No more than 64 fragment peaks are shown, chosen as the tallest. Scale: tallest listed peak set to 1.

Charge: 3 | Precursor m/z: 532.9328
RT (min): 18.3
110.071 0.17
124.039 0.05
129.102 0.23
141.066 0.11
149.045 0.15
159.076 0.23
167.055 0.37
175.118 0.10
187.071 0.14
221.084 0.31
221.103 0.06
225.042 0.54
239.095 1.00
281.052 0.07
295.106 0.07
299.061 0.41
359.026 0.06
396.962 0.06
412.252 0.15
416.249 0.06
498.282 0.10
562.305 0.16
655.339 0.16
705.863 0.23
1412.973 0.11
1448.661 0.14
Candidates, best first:
1. GETGEQGDRGIKGHR	90%
PTMs: none
Molecular formula: C63H105N25O24
Monoisotopic mass: 1595.7764 Da
Precursor error: +0.1 ppm
Cleavages seen: 6 of 14
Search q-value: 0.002
From protein: Collagen alpha-1(I) chain (COL1A1, P02452)
Ions assigned: 110.071: imm. H | 159.076: a2 | 175.118: y1 | 187.071: b2 | 412.252: y7++ | 498.282: y9++ | 562.305: y10++ | 655.339: y12++ | 705.863: y13++

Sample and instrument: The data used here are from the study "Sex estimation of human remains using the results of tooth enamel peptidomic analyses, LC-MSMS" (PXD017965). The sample originates from Homo sapiens. Prep note: protease digestion skipped. Instrument | Q Exactive.